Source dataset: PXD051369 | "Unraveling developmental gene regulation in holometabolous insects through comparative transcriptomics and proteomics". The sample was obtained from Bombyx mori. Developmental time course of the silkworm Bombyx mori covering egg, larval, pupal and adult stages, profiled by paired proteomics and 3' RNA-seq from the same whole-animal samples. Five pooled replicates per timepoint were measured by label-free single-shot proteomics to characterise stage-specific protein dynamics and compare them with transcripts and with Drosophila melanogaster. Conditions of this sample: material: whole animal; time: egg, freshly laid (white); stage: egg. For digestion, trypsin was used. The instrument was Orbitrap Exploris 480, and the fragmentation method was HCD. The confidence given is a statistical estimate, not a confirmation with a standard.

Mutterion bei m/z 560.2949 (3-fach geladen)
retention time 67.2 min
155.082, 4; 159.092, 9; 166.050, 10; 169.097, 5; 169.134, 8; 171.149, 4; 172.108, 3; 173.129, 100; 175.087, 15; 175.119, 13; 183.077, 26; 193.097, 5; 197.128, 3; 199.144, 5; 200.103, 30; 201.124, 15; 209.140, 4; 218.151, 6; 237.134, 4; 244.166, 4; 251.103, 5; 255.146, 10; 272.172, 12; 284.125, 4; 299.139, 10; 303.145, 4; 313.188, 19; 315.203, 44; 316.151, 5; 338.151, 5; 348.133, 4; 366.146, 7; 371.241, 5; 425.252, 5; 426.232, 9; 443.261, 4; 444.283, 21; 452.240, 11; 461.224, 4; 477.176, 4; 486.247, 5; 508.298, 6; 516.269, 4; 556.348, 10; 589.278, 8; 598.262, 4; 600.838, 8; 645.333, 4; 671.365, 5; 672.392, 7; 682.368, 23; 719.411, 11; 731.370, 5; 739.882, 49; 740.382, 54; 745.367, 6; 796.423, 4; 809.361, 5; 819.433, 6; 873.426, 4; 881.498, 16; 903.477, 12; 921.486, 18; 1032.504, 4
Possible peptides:
#1 SLDYYRPIYHVPR	0.99
Theoretical neutral mass: 1677.8627 Da
Bonds covered: 10 of 12
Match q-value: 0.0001
Organism: Bombyx mori
Neutral mass: 1677.863 Da
Assignments:
| m/z | ion |
|---|---|
| 175.119 | y_1 |
| 272.172 | y_2 |
| 371.241 | y_3 |
| 508.298 | y_4 |
| 671.365 | y_5 |
| 881.498 | y_7 |
| 600.838 | y_9^2 |
| 682.368 | y_10^2 |
| 739.882 | y_11^2 |
| 796.423 | y_12^2 |
| 201.124 | b_2 |
| 316.151 | b_3 |
| 255.146 | y_2-NH3 |
| 731.370 | y_11-NH3^2 |
| 173.129 | a_2 |
| 598.262 | internal DYYR |
| 740.382 | y_11^2+i |